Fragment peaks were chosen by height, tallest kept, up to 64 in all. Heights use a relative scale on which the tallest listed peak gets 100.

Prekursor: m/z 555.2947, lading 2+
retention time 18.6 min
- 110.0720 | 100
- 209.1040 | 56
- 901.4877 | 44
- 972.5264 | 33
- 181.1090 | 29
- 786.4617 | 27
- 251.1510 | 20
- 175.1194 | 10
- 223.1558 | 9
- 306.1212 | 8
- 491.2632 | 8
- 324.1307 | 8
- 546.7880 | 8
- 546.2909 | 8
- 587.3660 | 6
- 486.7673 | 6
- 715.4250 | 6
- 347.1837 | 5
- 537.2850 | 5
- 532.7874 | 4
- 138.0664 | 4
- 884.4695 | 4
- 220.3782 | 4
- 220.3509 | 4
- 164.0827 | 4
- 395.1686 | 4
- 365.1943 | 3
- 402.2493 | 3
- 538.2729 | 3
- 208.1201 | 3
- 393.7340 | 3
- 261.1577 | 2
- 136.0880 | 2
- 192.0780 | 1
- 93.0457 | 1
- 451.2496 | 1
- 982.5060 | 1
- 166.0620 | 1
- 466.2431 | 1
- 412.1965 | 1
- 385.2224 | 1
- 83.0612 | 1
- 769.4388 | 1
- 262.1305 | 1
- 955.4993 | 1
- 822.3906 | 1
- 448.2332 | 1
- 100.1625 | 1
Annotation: 110.0720 [H immonium]; 175.1194 [y1]; 181.1090 [a2]; 209.1040 [b2]; 306.1212 [b3-H2O]; 324.1307 [b3]; 385.2224 [y3-NH3]; 393.7340 [y6 2+]; 395.1686 [b4]; 402.2493 [y3]; 451.2496 [y7 2+]; 486.7673 [y8 2+]; 546.2909 [p-H2O 2+]; 546.7880 [p-NH3 2+]; 587.3660 [y4]; 715.4250 [y5]; 769.4388 [y6-NH3]; 786.4617 [y6]; 822.3906 [b7]; 884.4695 [y7-NH3]; 901.4877 [y7]; 955.4993 [y8-NH3]; 972.5264 [y8]
What it could be:
1. HADAQK(+57.02)NLR, probability 90%
Chemical formula: C45H76N18O15; Neutral mass: 1108.575 Da; Stretches of unproven order: none

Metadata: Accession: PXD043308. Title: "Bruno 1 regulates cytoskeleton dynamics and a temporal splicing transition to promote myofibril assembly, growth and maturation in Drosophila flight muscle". Biological source: Drosophila melanogaster. The peptides come from proteins digested with trypsin. Fragment spectra were generated by HCD and measured on Q Exactive HF.